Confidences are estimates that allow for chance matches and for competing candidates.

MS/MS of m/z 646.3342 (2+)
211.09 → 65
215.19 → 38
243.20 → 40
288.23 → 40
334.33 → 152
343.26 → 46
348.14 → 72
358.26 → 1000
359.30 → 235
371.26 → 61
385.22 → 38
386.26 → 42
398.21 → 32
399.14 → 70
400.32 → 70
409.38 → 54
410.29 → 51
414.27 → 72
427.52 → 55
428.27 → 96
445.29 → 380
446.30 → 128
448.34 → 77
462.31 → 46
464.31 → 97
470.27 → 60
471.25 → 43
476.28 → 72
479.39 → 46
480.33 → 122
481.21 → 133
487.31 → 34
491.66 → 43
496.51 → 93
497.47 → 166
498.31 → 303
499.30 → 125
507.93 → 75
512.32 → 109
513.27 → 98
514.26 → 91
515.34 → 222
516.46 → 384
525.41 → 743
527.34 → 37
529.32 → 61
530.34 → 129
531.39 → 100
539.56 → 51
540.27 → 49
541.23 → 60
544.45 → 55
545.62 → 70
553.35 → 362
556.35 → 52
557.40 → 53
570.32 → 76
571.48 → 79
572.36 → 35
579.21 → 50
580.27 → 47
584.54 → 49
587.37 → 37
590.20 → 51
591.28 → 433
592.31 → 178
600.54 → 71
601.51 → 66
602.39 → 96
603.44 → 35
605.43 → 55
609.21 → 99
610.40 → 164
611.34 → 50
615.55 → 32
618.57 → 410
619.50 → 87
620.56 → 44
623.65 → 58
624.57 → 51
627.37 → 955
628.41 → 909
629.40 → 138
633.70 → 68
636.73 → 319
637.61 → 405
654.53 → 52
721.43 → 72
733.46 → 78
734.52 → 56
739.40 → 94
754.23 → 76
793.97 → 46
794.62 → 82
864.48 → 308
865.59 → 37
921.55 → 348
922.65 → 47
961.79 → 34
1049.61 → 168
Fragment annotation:
409.38: y3 +YAR
496.51: y4 +S
553.35: y5 +G
864.48: y8 +PLT
921.55: y9 +G
1049.61: y10 +Q
243.20: b2 +LE
371.26: b3 +Q
428.27: b4 +G
739.40: b7 +PLT
721.43: b7-H2O
215.19: a2
343.26: a3
400.32: a4
610.40: a6
525.41: b5 or y10²⁺
637.61: precursor-H2O²⁺
922.65: y9+i
Assignment: LEQGPLTGSYAR - near certain, 99%
Modifications: none
Elemental formula: C56H90N16O19
Mass error: -2.3 ppm
Matched intensity: 23%
Bond coverage: 6 of 11
Order not shown by the fragments: L1-E2, P5-T7, Y10-R12

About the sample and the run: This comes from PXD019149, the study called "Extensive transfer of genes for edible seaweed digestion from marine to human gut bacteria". The sample under study is from Bacteroides thetaiotaomicron. Proteins were cut into peptides with trypsin. Instrument for these spectra: LTQ Orbitrap Classic. Fragment m/z values are accurate only to about 0.5.